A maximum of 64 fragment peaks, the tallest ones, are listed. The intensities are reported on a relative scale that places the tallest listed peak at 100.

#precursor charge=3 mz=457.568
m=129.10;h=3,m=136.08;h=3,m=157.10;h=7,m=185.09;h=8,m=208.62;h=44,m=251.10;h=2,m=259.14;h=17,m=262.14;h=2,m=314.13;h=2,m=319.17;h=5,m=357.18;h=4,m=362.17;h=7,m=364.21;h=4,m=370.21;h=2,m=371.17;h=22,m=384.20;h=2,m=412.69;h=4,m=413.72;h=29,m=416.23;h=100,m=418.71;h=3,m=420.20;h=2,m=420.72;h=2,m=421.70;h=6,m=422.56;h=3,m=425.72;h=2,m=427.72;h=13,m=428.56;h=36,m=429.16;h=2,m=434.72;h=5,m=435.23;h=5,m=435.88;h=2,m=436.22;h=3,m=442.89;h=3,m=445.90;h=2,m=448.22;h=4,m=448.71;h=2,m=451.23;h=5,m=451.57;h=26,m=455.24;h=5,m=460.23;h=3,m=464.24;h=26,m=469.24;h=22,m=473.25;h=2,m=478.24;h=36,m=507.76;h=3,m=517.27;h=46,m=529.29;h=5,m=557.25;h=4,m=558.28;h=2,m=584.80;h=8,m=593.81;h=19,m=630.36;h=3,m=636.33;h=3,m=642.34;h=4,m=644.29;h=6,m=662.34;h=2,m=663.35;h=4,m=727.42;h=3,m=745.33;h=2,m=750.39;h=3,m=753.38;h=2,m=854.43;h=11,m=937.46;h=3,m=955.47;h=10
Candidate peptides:
1. SPEDKSPITPGSR - secure
Intensity explained: 74% | Bond coverage: 9 of 12
Ion assignments:
ion	m/z
y3	319.17
y4	416.23
y4^2	208.62
y5	517.27
y5^2	259.14
y6	630.36
y7^2	364.21
y10^2	529.29
y11^2	593.81
y12^2	642.34
y12^3	428.56
b2	185.09
b3	314.13
b4	429.16
b6	644.29
b7^2	371.17
b8	854.43
b8^2	427.72
b9	955.47
b9^2	478.24
y11-H2O^2	584.80
b7-H2O^2	362.17
b8-H2O^2	418.71
b9-H2O	937.46
b9-H2O^2	469.24
a2	157.10
parent-H2O^3	451.57

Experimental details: Fragmentation: HCD. Origin: chemical peptide synthesis.